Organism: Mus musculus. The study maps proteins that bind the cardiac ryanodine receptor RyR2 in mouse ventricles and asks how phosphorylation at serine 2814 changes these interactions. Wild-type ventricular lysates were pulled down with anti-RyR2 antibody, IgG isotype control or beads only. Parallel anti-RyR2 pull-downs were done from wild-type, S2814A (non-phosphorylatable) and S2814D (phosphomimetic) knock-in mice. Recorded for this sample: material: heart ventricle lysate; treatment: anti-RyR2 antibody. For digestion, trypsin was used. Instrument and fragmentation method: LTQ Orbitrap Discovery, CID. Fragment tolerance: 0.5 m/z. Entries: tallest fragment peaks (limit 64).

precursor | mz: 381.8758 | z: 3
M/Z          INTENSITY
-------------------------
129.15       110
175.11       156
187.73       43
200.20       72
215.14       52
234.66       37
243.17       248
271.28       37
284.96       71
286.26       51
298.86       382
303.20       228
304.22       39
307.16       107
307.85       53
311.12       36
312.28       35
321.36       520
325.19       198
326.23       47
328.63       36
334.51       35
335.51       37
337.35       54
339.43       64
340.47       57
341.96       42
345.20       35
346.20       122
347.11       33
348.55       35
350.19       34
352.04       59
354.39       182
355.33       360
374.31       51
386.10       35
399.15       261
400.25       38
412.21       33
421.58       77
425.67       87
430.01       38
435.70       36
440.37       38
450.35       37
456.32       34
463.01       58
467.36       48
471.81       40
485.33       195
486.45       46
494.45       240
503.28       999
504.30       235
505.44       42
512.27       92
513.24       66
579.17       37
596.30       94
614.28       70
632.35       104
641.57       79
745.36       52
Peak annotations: nothing assigned
Likeliest peptide: unknown
Precursor neutral mass: 1142.606 Da